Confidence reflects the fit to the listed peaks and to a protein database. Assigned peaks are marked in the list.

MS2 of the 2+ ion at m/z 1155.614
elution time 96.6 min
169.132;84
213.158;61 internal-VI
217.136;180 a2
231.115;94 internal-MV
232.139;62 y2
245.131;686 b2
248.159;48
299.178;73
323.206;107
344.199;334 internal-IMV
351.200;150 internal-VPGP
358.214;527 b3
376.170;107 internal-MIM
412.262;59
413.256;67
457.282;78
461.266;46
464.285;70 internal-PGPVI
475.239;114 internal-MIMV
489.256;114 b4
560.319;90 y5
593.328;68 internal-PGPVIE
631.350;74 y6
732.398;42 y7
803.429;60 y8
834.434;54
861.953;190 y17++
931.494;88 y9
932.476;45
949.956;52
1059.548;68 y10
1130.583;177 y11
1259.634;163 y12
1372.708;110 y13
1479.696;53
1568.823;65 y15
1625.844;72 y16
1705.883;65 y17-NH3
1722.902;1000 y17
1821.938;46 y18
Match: LMIMVPGPVIEAQQATASLQGR
Assignment confidence: 0.99
Alternatives: none in contention
Formula: C100H172N28O30S2
Share of listed intensity explained: 86%
Cleavages seen: 16 of 21
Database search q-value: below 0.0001
From protein: Nitrogen assimilation regulatory protein NtrX (ntrX, A0A0K2G9K9)
Residues the ladder does not order: L1-M2, P8-V9, S18-Q20, G21-R22

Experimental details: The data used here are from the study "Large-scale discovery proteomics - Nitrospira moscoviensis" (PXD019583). Material from Nitrospira moscoviensis was analysed. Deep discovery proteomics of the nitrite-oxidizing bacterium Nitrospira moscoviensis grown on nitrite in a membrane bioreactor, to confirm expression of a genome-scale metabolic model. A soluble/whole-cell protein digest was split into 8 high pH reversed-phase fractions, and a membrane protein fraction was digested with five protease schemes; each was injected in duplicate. The proteins were cleaved with trypsin. Run on Q Exactive.